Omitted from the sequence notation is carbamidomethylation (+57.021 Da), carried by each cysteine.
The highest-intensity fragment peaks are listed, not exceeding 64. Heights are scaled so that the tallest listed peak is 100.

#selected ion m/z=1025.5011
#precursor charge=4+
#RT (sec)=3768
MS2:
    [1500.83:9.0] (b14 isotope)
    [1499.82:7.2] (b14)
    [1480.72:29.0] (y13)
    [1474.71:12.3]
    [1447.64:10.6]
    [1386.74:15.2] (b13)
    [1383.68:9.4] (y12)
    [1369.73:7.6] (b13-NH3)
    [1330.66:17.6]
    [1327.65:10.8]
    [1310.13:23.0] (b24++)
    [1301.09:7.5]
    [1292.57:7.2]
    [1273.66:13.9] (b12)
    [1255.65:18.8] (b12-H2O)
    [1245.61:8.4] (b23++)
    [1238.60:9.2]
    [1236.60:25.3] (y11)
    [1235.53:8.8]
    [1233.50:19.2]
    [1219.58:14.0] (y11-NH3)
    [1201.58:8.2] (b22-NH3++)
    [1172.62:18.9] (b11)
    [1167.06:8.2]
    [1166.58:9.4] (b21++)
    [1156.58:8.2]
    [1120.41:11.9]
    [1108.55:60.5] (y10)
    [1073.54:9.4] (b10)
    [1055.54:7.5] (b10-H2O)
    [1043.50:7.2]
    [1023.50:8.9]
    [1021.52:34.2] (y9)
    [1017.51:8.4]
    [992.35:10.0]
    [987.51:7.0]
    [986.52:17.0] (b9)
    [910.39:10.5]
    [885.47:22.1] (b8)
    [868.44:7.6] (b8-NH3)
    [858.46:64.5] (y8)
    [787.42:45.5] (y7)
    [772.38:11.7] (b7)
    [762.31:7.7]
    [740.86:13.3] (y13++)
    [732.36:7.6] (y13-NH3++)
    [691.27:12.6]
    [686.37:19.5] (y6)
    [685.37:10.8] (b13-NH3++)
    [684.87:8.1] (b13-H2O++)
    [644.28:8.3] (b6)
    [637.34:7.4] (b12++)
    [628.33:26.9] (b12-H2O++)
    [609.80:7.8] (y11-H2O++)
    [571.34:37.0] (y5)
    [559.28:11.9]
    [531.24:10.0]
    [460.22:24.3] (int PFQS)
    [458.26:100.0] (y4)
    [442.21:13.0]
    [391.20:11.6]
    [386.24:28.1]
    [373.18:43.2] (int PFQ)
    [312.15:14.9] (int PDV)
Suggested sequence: VLSDNDKITSVTILQDDACKDSAEPFQSYATDLPDVK (high)
Elemental formula: C176H280N44O66S
Calculated monoisotopic mass: 4097.9627 Da
Mass error: +3.1 ppm
Cleavages seen: 21 of 36
Protein: NAD-dependent epimerase/dehydratase domain-containing protein (PTTT1_LOCUS5212, A0A8J9S034)
Species: Phaeodactylum tricornutum
Measured neutral mass: 4097.975 Da
Order not shown by the fragments: V1-D6, Q15-D21, S22-A23, P34-K37

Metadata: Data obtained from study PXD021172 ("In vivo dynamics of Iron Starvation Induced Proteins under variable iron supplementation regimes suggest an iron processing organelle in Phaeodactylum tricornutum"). Sample species: Phaeodactylum tricornutum. Conditions of this sample: material: cells. Protease used: trypsin. Instrument used: Q Exactive Plus.